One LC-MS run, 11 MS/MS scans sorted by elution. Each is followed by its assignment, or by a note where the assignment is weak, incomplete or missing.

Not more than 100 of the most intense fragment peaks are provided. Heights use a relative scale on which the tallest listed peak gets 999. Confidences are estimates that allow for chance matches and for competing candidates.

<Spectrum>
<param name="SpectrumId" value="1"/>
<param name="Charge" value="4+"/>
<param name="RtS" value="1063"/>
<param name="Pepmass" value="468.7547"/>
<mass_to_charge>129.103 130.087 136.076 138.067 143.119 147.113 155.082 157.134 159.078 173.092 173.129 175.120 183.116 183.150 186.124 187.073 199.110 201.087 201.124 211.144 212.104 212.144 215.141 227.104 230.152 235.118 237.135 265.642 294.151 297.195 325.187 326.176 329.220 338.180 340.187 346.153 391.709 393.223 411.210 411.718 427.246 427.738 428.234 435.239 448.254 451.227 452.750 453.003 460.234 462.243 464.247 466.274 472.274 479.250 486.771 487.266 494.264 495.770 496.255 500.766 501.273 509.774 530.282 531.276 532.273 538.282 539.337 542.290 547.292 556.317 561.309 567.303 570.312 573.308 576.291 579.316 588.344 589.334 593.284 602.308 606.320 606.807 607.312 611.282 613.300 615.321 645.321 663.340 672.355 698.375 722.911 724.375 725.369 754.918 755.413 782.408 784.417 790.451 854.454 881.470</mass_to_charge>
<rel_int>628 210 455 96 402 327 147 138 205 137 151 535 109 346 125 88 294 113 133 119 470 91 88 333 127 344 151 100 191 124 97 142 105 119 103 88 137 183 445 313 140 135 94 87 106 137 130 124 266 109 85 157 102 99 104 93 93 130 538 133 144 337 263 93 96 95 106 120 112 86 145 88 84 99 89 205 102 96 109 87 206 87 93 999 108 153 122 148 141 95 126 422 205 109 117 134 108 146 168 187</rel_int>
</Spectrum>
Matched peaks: -
Peptide candidates: not identified
Observed mass: 1870.990 Da

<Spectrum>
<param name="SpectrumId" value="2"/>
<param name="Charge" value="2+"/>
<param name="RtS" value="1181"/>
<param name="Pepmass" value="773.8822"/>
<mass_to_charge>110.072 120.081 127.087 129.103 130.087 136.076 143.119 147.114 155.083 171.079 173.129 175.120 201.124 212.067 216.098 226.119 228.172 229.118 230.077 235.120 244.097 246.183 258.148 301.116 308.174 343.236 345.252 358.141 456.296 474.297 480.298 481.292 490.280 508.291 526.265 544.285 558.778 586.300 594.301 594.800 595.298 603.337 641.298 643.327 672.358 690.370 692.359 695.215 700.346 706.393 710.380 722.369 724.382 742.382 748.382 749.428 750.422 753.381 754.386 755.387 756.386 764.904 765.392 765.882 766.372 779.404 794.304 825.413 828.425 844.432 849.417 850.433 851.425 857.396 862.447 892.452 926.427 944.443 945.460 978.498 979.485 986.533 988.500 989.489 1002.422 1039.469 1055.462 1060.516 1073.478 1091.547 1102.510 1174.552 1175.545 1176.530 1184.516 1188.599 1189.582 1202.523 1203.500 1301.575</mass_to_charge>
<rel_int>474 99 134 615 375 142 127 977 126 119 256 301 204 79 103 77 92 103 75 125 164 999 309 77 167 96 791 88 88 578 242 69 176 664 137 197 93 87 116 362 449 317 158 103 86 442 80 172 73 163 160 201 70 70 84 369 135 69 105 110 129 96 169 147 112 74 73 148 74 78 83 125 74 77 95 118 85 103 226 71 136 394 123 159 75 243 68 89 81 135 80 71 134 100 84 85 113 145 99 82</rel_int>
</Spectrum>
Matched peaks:
- Imm-H, 110.072
- y1-H2O, 129.103
- y1-NH3, 130.087
- y1, 147.114
- a2, 173.129
- b2, 201.124
- y2-H2O, 228.172
- EV internal, 229.118
- HP internal, 235.120
- y2, 246.183
- b3, 258.148
- GIH internal, 308.174
- y3, 345.252
- y4, 474.297
- a5, 480.298
- b5-H2O, 490.280
- b5, 508.291
- y5, 603.337
- y6-H2O, 672.358
- y6, 690.370
- b7, 706.393
- b8, 857.396
- y9, 1039.469
- b10-H2O, 1055.462
- y10, 1176.530
- b12, 1301.575
Peptide candidates:
  TVGIHPTC[+47.9847]SEEVVK (prob. 90%)
Monoisotopic mass: 1545.7345 Da
Share of listed intensity explained: 48%
Protein match: Thioredoxin reductase 2, mitochondrial (TXNRD2, Q9NNW7)
Observed mass: 1545.750 Da

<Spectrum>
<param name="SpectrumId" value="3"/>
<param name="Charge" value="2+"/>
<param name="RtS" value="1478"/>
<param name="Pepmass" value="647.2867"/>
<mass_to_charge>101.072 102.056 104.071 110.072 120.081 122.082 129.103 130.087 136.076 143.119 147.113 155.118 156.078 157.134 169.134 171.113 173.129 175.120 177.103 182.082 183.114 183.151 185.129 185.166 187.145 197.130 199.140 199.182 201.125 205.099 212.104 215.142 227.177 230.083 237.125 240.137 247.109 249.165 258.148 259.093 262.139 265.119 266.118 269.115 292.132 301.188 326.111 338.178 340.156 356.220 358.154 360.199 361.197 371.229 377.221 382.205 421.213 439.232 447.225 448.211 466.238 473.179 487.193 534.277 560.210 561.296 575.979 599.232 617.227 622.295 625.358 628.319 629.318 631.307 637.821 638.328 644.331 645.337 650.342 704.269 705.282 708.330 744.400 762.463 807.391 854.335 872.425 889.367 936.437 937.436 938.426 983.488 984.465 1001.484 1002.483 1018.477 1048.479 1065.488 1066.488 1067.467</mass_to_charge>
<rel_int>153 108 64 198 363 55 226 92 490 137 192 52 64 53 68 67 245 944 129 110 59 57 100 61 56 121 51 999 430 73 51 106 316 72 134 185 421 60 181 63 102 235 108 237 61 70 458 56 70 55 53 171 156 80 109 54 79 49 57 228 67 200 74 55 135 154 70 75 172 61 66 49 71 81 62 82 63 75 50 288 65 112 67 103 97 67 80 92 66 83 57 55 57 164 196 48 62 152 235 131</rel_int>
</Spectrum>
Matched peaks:
- Imm-Q, 101.072
- Imm-F, 120.081
- a2, 173.129
- y1, 175.120
- b2-H2O, 183.114
- b2, 201.125
- b3-H2O, 240.137
- b3, 258.148
- SGF internal, 292.132
- y2, 326.111
- y3, 473.179
- y4, 560.210
- y5-H2O, 599.232
- y5, 617.227
- y6, 704.269
Peptide candidates:
  LSGFGQSGSFC[+47.9847]R (prob. 90%)
Monoisotopic mass: 1292.5456 Da
Share of listed intensity explained: 29%
Protein match: Alpha-methylacyl-CoA racemase (AMACR, Q9UHK6)
Observed mass: 1292.559 Da

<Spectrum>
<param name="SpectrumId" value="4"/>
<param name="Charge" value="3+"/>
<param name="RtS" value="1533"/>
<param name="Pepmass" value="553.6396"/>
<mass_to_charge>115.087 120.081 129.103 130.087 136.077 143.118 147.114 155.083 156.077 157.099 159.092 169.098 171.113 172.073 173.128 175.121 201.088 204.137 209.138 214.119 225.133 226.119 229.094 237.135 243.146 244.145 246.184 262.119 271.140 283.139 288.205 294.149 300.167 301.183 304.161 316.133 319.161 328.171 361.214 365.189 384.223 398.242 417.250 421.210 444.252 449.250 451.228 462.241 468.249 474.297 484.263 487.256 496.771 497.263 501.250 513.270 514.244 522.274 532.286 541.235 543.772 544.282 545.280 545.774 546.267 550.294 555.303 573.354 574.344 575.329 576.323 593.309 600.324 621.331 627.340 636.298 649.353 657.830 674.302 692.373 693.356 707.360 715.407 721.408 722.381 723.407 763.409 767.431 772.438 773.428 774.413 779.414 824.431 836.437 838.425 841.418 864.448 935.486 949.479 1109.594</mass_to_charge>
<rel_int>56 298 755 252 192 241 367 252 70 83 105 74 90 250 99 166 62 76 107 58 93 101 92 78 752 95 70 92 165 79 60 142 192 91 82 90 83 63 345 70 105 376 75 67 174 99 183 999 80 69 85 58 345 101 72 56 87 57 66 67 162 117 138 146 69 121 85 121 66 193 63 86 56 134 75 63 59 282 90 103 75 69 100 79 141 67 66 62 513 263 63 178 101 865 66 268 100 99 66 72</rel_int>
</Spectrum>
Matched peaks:
- y1-H2O, 129.103
- y1-NH3, 130.087
- y1, 147.114
- y3++, 173.128
- b2, 201.088
- b4++, 226.119
- y2, 246.184
- y7++, 384.223
- y13+++, 449.250
- b4, 451.228
- y4, 474.297
- y9++, 484.263
- b5-H2O, 532.286
- b11++, 543.772
- b5, 550.294
- y11++, 555.303
- y5, 573.354
- b12++, 593.309
- b6, 621.331
- b13++, 657.830
- b7, 692.373
- b14++, 707.360
- y14-NH3++, 721.408
- b8, 763.409
- y7, 767.431
- b10, 949.479
- y11, 1109.594
Peptide candidates:
  [+27.9949]-TALHVAAAEGHVEVVK (prob. 50%)
  T[+27.9949]ALHVAAAEGHVEVVK (prob. 5%)
  none of these (prob. 45%)
The fragments leave the site open.
Observed mass: 1657.897 Da

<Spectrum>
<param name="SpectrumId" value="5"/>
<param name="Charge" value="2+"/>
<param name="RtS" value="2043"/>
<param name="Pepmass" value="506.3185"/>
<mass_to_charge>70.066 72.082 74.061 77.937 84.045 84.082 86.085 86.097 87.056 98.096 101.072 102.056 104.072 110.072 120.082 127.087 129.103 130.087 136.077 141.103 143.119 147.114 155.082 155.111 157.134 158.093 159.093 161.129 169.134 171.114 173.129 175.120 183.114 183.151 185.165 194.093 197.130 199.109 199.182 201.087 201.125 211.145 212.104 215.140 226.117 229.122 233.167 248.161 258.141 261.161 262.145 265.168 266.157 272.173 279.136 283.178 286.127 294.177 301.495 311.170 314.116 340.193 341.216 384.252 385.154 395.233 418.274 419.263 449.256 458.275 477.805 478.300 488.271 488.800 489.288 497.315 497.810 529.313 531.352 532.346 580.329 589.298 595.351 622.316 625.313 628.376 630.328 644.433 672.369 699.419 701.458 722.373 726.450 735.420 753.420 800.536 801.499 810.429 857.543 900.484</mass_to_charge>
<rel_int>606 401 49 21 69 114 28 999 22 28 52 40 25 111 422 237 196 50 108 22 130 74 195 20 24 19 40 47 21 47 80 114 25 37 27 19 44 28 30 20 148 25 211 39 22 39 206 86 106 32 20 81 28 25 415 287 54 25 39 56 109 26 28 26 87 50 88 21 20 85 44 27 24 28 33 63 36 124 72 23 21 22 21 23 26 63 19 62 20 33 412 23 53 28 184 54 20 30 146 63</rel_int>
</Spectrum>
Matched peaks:
- Imm-P, 70.066
- Imm-V, 72.082
- Imm-T, 74.061
- Imm-K-NH3, 84.082
- Imm-L/I, 86.097
- Imm-N, 87.056
- y1-H2O, 129.103
- y1-NH3, 130.087
- y1, 147.114
- b2-H2O, 194.093
- b2, 212.104
- y2, 248.161
- y4, 418.274
- p-H2O++, 497.315
- p-NH3++, 497.810
- y5, 531.352
- y8, 800.536
Peptide candidates:
  PNIGVLGITK (prob. 25%)
  none of these (prob. 75%)
Observed mass: 1010.622 Da

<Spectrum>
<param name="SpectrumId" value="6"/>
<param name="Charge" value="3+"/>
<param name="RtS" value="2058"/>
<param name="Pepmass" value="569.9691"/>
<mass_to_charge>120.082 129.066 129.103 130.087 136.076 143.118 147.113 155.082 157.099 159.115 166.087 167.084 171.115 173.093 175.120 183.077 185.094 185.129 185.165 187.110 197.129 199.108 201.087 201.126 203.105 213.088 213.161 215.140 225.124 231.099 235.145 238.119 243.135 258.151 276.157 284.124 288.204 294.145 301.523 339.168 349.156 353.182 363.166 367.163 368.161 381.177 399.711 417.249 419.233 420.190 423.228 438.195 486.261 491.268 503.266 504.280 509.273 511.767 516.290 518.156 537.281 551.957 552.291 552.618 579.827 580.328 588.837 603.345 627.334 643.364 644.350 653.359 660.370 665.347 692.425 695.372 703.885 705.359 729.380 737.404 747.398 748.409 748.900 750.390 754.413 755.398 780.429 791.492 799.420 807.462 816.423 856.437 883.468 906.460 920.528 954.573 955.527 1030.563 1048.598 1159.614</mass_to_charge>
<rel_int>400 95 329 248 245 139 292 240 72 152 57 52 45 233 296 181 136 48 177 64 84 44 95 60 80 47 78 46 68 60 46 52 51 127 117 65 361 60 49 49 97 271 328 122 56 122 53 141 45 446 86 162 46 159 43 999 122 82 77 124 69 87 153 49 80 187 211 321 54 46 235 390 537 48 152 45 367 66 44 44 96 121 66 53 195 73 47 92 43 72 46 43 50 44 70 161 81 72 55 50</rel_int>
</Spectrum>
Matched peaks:
- Imm-F, 120.082
- y1-H2O, 129.103
- y1-NH3, 130.087
- y1, 147.113
- a2, 173.093
- b2-H2O, 183.077
- b2, 201.087
- y2, 276.157
- b3-H2O, 284.124
- y3, 423.228
- y8-NH3++, 516.290
- y9-H2O++, 579.827
- y9-NH3++, 580.328
- y9++, 588.837
- y10-H2O++, 644.350
- y10++, 653.359
- y5, 665.347
- y11-NH3++, 695.372
- y11++, 703.885
- y12++, 754.413
- y6, 807.462
- y7, 920.528
- y8, 1048.598
- y9-NH3, 1159.614
Peptide candidates:
  EATTEQQLK[+14.0157]ELFEK (prob. 85%)
  none of these (prob. 15%)
Monoisotopic mass: 1706.8727 Da
Share of listed intensity explained: 31%
Protein match: Betaine--homocysteine S-methyltransferase 1 (BHMT, Q93088)
Observed mass: 1706.885 Da

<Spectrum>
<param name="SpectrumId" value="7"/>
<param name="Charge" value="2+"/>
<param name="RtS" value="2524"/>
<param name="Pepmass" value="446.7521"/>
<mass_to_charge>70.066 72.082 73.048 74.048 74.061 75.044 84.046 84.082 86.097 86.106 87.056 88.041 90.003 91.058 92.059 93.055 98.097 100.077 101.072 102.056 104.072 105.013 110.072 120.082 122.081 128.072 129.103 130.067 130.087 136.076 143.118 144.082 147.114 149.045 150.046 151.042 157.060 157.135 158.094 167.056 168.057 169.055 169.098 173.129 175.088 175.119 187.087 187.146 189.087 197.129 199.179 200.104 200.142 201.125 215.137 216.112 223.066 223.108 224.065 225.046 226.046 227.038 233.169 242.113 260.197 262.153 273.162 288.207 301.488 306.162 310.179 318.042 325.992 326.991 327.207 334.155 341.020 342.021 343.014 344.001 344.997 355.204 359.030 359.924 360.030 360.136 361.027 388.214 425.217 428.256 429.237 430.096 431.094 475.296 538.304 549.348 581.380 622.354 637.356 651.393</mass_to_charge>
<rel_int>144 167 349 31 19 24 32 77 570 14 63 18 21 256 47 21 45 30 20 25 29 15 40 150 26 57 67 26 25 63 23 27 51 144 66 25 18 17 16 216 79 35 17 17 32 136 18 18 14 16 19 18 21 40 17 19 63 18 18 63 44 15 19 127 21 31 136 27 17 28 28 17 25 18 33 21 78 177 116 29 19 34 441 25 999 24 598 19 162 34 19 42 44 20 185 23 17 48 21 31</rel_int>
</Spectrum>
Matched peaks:
- Imm-V, 72.082
- Imm-L/I, 86.097
- Imm-N, 87.056
- a1, 100.077
- b1, 128.072
- Imm-Y, 136.076
- y1-NH3, 158.094
- y1, 175.119
- b2, 242.113
- y2, 262.153
- a3, 327.207
- b3, 355.204
- y3, 425.217
- y4, 538.304
- y5, 651.393
Peptide candidates:
  [+27.9949]-VNLLYSR (prob. 75%)
  none of these (prob. 25%)
Observed mass: 891.490 Da

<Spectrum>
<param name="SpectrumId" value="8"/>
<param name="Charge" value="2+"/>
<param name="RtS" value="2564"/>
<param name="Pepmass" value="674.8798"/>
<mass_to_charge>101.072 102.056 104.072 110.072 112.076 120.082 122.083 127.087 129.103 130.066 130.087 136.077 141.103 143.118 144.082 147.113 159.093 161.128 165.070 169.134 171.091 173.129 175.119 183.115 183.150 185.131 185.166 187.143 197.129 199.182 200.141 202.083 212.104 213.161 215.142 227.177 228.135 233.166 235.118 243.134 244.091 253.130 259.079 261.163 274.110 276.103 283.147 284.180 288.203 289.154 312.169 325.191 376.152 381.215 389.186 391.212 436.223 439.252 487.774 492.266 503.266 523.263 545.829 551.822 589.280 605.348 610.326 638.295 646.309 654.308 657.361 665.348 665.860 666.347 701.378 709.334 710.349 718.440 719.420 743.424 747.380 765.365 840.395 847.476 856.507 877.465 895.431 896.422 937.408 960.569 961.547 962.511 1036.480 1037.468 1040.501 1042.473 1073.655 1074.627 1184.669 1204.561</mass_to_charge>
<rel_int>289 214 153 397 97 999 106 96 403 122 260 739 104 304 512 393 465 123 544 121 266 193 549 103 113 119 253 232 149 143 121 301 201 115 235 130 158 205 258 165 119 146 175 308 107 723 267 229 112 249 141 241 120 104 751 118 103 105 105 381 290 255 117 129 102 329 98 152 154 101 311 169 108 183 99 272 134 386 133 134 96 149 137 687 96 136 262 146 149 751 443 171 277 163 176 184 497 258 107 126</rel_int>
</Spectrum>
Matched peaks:
- Imm-Q, 101.072
- Imm-E, 102.056
- y1-H2O, 129.103
- y1-NH3, 130.087
- y1, 147.113
- b2-CH4SO, 212.104
- b2-NH3, 259.079
- b2, 276.103
- b3, 389.186
- y3, 391.212
- y4, 492.266
- y5, 605.348
- p-H2O++, 665.860
- y6, 718.440
- y7, 847.476
- y8, 960.569
- y9, 1073.655
- y10-NH3, 1184.669
Peptide candidates:
  M[+15.9949]QLLEIITTE[+14.0157]K (prob. 85%)
  none of these (prob. 15%)
Monoisotopic mass: 1347.7320 Da
Share of listed intensity explained: 29%
Protein match: Trifunctional enzyme subunit alpha, mitochondrial (HADHA, P40939)
Observed mass: 1347.745 Da

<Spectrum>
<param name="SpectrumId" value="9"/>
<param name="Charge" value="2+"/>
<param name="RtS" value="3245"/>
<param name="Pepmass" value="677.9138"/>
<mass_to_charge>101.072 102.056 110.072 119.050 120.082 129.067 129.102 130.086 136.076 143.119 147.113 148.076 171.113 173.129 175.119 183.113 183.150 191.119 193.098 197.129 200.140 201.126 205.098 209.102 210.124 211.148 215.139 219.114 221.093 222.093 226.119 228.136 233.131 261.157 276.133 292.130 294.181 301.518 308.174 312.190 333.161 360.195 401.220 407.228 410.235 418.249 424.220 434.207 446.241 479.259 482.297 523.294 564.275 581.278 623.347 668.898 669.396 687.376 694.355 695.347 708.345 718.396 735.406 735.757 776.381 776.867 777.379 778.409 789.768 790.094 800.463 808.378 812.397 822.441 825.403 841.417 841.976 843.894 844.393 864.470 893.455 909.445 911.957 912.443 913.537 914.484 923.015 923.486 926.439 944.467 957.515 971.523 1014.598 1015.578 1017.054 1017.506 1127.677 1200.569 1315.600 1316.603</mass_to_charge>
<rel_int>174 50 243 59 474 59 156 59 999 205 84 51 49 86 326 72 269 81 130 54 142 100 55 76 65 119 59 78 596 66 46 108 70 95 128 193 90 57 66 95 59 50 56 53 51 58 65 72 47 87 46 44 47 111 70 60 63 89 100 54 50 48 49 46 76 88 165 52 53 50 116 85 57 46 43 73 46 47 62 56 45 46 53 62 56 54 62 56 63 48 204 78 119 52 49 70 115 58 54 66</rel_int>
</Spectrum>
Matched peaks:
- a1, 101.072
- Imm-E, 102.056
- y1, 175.119
- a2, 200.140
- b2-H2O, 210.124
- b2, 228.136
- p-H2O++, 668.898
- p-NH3++, 669.396
- y5, 687.376
- y6, 800.463
- y7, 913.537
- y8, 1014.598
- y9, 1127.677
Peptide candidates:
  QVITLLNELK[+27.9949]R (prob. 40%)
  none of these (prob. 60%)
Observed mass: 1353.813 Da

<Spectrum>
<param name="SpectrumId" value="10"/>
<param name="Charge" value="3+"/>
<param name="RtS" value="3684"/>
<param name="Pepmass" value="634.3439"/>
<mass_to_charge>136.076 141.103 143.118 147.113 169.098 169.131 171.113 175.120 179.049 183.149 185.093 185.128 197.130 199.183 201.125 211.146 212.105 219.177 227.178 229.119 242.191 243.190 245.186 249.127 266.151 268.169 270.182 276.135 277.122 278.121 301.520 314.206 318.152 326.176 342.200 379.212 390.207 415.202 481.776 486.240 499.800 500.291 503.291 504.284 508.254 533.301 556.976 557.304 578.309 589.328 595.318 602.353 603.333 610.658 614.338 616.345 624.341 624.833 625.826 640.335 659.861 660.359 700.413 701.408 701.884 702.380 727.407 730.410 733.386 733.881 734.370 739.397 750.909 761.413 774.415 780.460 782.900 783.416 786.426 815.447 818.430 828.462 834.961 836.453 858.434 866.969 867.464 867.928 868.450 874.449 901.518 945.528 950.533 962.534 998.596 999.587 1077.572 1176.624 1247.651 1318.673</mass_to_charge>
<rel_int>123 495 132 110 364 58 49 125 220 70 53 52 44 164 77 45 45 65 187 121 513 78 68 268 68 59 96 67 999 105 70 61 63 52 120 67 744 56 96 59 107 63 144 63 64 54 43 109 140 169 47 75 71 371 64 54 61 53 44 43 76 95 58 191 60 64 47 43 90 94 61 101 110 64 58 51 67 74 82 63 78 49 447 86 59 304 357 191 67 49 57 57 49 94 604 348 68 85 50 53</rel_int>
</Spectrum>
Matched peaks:
- a2, 141.103
- b2, 169.098
- y1, 175.120
- b3, 266.151
- y3, 379.212
- y8++, 481.776
- y4, 508.254
- y16+++, 578.309
- y17+++, 610.658
- y11++, 624.341
- y12++, 659.861
- y12++ iso1, 660.359
- y13++, 733.386
- y13++ iso1, 733.881
- y14-CH4SO++, 750.909
- y14++, 782.900
- y15++, 818.430
- y16-CH4SO++, 834.961
- y16-NH3++, 858.434
- y16++, 866.969
- y16++ iso1, 867.464
- y8-NH3, 945.528
- y8, 962.534
- y9, 1077.572
- y10, 1176.624
- y11, 1247.651
Peptide candidates:
  APPAVM[+15.9949]AAVDQALK[+14.0157]EFGR (prob. 80%)
  none of these (prob. 20%)
Observed mass: 1900.010 Da

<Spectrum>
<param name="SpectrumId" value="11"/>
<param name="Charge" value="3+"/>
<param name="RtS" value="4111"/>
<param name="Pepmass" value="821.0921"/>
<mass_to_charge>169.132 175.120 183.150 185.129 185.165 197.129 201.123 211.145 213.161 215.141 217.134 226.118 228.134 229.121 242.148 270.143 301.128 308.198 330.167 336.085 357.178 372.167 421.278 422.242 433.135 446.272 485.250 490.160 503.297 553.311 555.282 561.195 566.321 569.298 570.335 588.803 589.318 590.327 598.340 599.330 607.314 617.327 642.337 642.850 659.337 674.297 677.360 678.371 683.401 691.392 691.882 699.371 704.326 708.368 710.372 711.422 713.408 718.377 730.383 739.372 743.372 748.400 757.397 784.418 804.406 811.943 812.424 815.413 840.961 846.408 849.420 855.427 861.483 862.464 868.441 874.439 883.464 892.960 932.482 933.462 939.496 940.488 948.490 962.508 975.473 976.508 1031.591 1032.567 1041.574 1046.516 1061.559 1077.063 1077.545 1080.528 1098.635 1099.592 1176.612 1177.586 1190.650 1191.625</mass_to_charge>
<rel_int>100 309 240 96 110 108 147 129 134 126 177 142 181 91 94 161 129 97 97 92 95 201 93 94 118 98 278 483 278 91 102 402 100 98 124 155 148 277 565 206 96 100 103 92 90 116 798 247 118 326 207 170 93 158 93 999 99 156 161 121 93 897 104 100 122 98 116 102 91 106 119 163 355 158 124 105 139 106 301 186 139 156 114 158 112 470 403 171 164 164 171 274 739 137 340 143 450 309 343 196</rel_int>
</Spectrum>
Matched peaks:
- y1, 175.120
- PGA internal, 226.118
- b2, 301.128
- LTD internal, 330.167
- PSC[+47.9847] internal, 336.085
- b3, 372.167
- y9-H2O++, 422.242
- y4, 446.272
- b4, 485.250
- PSC[+47.9847]PG internal, 490.160
- y5, 503.297
- PGALTD internal, 555.282
- y6, 590.327
- b5, 598.340
- y7-H2O, 659.337
- y7, 677.360
- y15-H2O++, 699.371
- y15++, 708.368
- b6, 711.422
- y8-H2O, 730.383
- b14++, 743.372
- y8, 748.400
- p-NH3+++, 815.413
- y9, 861.483
- b17++, 892.960
- y10, 976.508
- b9, 1046.516
- y11, 1077.545
- y12, 1190.650
Peptide candidates:
  YHALLIPSC[+47.9847]PGALTDLASSGSLAR (prob. 85%)
  none of these (prob. 15%)
Monoisotopic mass: 2460.2319 Da
Share of listed intensity explained: 44%
Protein match: Glutamine amidotransferase-like class 1 domain-containing protein 1 (GATD1, Q8NB37)
Observed mass: 2460.254 Da

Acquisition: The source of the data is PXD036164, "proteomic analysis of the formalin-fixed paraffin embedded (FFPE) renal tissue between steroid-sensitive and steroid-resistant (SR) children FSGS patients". In terms of species, the sample is from Homo sapiens. FFPE sections deparaffinized (xylene, ethanol series), lysed/reduced/alkylated at 99°C, trypsin digested, C18 desalted; EASY-nLC 1200 C18 75 min gradient on Q Exactive HF-X, DDA, HCD. Recorded for this sample: material: kidney biopsy, formalin-fixed paraffin-embedded; clinical group: focal segmental glomerulosclerosis (children). enzyme=trypsin. Note that fragmentation was by HCD.